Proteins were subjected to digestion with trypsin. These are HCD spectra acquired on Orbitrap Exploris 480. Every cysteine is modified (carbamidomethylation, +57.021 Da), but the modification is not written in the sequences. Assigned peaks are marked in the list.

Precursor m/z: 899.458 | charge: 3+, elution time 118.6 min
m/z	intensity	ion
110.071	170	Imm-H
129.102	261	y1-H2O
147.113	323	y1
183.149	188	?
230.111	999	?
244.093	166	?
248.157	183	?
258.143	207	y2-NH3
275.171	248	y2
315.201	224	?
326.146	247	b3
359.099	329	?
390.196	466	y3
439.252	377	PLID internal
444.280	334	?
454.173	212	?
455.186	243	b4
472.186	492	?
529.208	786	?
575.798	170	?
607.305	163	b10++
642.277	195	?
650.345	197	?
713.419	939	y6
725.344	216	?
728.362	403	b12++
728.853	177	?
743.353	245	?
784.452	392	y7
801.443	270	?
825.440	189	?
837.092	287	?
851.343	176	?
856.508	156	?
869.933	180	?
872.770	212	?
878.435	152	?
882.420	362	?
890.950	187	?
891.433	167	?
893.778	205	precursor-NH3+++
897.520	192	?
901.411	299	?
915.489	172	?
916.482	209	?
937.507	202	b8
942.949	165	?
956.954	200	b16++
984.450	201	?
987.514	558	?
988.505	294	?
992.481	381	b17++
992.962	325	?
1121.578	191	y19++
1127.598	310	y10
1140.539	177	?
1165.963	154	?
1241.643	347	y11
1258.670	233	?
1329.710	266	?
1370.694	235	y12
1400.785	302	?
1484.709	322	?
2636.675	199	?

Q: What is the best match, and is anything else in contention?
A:
1. TSHEIQKIEM[+15.9949]LENDDLAPLIDQK - good, 90%

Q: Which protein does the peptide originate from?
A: Pyruvate synthase (HMPREF2531_00456, A0A139LU53, Bacteroides intestinalis), residues 178 to 200 (other genes whose proteins hold it: 2).